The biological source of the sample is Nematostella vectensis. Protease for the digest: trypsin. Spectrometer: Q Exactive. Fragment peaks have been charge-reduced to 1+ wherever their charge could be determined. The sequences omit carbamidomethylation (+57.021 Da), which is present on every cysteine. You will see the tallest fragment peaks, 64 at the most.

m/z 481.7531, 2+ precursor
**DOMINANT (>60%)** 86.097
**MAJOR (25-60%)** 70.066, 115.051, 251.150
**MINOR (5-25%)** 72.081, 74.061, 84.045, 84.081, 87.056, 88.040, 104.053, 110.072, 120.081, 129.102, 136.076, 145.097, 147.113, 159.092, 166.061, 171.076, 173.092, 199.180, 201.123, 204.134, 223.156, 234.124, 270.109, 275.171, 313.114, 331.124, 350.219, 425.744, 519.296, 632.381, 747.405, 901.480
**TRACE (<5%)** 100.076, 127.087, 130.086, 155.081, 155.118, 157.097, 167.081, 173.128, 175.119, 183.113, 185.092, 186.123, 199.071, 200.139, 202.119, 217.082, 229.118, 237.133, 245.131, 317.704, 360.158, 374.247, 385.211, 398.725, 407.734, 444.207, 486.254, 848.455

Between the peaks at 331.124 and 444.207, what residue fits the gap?
The distance between the peaks is 113.083, which fits the residue mass of leucine or isoleucine (L/I), 113.084.

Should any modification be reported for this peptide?
Yes, list carbamylation on the N-terminus.

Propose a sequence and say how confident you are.
[+43.0058]-ATDIMLAGK
Probability correct: 0.90

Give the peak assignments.
147.113  y1
204.134  y2
275.171  y3
519.296  y5
632.381  y6
747.405  y7
848.455  y8
115.051  b1
331.124  b3
444.207  b4
129.102  y1-H2O
130.086  y1-NH3
186.123  y2-H2O
313.114  b3-H2O
87.056  a1
199.071  internal-TD-H2O
201.123  internal-DI-CO
217.082  internal-TD
229.118  internal-DI
245.131  internal-IM
360.158  internal-DIM
74.061  immonium T
84.081  immonium K-NH3
86.097  immonium L/I
88.040  immonium D
104.053  immonium M